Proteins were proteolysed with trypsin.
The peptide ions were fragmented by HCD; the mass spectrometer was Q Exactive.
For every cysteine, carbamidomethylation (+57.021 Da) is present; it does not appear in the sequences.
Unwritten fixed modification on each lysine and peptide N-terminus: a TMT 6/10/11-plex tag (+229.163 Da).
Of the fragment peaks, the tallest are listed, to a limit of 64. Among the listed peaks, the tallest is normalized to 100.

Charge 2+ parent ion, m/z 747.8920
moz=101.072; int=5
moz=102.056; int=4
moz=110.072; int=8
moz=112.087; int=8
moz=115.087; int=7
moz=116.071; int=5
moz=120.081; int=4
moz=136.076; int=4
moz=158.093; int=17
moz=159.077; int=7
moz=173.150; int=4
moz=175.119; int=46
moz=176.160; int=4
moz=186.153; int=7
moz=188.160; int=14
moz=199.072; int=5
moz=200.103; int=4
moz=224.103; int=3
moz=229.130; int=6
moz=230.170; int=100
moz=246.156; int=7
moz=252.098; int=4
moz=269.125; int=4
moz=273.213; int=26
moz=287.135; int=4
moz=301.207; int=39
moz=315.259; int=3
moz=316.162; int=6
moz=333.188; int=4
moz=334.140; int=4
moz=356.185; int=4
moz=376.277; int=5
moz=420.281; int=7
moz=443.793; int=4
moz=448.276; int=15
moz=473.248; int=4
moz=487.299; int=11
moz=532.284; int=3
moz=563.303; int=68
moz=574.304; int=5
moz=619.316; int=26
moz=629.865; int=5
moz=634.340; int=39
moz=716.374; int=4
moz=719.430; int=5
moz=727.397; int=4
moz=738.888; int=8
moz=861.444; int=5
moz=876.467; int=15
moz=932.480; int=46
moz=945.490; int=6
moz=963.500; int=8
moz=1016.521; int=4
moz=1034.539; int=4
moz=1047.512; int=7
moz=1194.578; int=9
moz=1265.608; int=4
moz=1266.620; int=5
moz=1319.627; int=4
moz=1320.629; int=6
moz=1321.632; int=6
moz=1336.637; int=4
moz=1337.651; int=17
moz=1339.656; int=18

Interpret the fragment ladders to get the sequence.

For precursor m/z 747.8920 and charge 2+: neutral mass 1493.769 Da.

Stepping through the y ions from the C-terminus, beginning from water plus a proton (19.018):
y1 175.119: +156.101 = R
y2 246.156: +71.037 = A
y3 333.188: +87.032 = S
y5 532.284: +199.096 = a gap (could be A + Q, in either order)
y6 619.316: +87.032 = S
y8 861.444: +242.128 = a gap (could be E + L/I, in either order)
y9 932.480: +71.036 = A
y10 1047.512: +115.032 = D
y11 1194.578: +147.066 = F
Subtract the last y ion from the whole peptide (MH+): 300.20 = A with the terminal +229.16

b-ion ladder, read starting at the N-terminus, from a single proton (1.007):
b1 301.207: +300.200 = A with the terminal +229.16
b2 448.276: +147.069 = F
b3 563.303: +115.027 = D
b4 634.340: +71.037 = A
b6 876.467: +242.127 = a gap (could be E + L/I, in either order)
b7 963.500: +87.033 = S
b8 1034.539: +71.039 = A

Between the cleavages of b 1034.539 and y 333.188, by the precursor mass: 128.06 = Q

The steps fix AFDA(242.127 Da)SAQSAR, where a mass stands for residues that they leave open.

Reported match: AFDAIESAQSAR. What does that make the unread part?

The gap of 242.127 is IE, calculated 242.127.
The peptide's calculated mass is 1493.768 Da.

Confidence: firm, 99%
Matched peaks:
m/z 101.072: Q immonium
m/z 102.056: E immonium
m/z 112.087: R-NH3 immonium
m/z 120.081: F immonium
m/z 158.093: y(1)-NH3
m/z 159.077: SA internal
m/z 175.119: y(1)
m/z 200.103: AQ internal
m/z 229.130: y(2)-NH3
m/z 230.170: cleaved tag
m/z 246.156: y(2)
m/z 269.125: SAQ-H2O internal
m/z 273.213: a(1)
m/z 287.135: SAQ internal
m/z 301.207: b(1)
m/z 316.162: y(3)-NH3
m/z 333.188: y(3)
m/z 334.140: FDA internal
m/z 420.281: a(2)
m/z 448.276: b(2)
m/z 532.284: y(5)
m/z 563.303: b(3)
m/z 619.316: y(6)
m/z 634.340: b(4)
m/z 738.888: p-H2O 2+
m/z 861.444: y(8)
m/z 876.467: b(6)
m/z 932.480: y(9)
m/z 945.490: b(7)-H2O
m/z 963.500: b(7)
m/z 1016.521: b(8)-H2O
m/z 1034.539: b(8)
m/z 1047.512: y(10)
m/z 1194.578: y(11)